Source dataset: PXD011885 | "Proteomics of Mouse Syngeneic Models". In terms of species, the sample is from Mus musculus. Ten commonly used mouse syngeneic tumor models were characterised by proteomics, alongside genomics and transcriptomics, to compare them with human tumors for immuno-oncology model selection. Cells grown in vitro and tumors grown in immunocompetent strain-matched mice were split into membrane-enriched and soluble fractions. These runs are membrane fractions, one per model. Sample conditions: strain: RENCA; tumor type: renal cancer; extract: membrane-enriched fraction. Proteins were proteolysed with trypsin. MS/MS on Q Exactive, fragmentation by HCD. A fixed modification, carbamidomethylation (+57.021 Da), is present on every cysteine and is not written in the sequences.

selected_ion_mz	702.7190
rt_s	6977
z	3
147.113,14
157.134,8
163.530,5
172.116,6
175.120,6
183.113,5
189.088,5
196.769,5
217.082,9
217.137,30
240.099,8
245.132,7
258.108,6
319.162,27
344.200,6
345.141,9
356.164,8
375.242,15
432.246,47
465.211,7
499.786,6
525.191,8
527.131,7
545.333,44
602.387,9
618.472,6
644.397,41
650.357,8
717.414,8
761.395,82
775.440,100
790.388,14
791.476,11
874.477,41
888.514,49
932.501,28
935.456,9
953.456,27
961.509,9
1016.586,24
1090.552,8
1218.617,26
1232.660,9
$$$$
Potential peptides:
1) KFVGGSGQISEQIMVLLGDK (confidence 99%)
Calculated monoisotopic mass: 2105.1191 Da | Intensity explained: 72% | Bond coverage: 12 of 19
Peak labels: 147.113 -> y1, 319.162 -> y3, 432.246 -> y4, 545.333 -> y5, 644.397 -> y6, 775.440 -> y7, 888.514 -> y8, 1016.586 -> y9, 1232.660 -> y11, 375.242 -> b3, 761.395 -> b8, 874.477 -> b9, 961.509 -> b10, 1090.552 -> b11, 1218.617 -> b12, 499.786 -> y9-H2O++, 189.088 -> int SE-CO, 217.082 -> int SE, 240.099 -> int EQ-H2O, 258.108 -> int EQ, 345.141 -> int SEQ
Another precursor seems to contribute: MLVDDIGDVTITNDGATILK, 3+, precursor 702.04. Ions: 245.132 -> b2, 344.200 -> b3, 602.387 -> y6, 717.414 -> y7, 932.501 -> y9